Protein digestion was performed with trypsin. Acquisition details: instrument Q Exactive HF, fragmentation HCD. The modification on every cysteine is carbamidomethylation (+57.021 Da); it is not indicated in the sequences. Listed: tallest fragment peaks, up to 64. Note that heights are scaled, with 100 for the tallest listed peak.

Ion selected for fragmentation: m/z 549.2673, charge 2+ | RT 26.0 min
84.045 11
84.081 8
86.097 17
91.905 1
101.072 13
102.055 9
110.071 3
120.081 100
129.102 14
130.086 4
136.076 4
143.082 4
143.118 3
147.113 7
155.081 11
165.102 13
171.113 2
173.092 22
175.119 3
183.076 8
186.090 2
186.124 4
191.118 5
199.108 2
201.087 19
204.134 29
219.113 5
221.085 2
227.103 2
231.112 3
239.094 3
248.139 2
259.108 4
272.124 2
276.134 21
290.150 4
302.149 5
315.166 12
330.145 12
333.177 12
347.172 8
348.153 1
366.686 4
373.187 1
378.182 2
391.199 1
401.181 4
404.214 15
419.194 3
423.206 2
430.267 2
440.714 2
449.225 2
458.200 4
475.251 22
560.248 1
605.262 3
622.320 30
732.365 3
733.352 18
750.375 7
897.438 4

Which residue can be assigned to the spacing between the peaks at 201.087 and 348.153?
They sit 147.066 apart, and that matches phenylalanine (F) (residue mass 147.068).

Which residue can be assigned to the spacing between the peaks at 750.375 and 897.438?
Difference 147.063, in line with phenylalanine (F) (residue mass 147.068).

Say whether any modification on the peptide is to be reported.
None to report.

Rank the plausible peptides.
EAFQFAAEGK, very high, 99%

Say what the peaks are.
120.081 is F immonium, 622.320 is y6, 204.134 is y2, 173.092 is a2, 475.251 is y5, 276.134 is int FQ, 201.087 is b2, 733.352 is y7-17, 404.214 is y4, 129.102 is y1-18, 101.072 is Q immonium, 315.166 is y3-18, 330.145 is b3-18, 333.177 is y3, 84.045 is E-18 immonium, 102.055 is a1, 183.076 is b2-18, 347.172 is int AFQ, 84.081 is K-17 immonium, 750.375 is y7, 147.113 is y1, 191.118 is int AF-28, 219.113 is int AF, 186.124 is y2-18, 130.086 is y1-17, 897.438 is y8, 458.200 is b4-18, 366.686 is y7-18(2+), 143.082 is int AA, 290.150 is int FAA, 419.194 is int FAAE, 732.365 is y7-18, 248.139 is int FQ-28, 440.714 is y8-17(2+), 272.124 is int AAE, 423.206 is int FQF, 449.225 is y8(2+), 348.153 is b3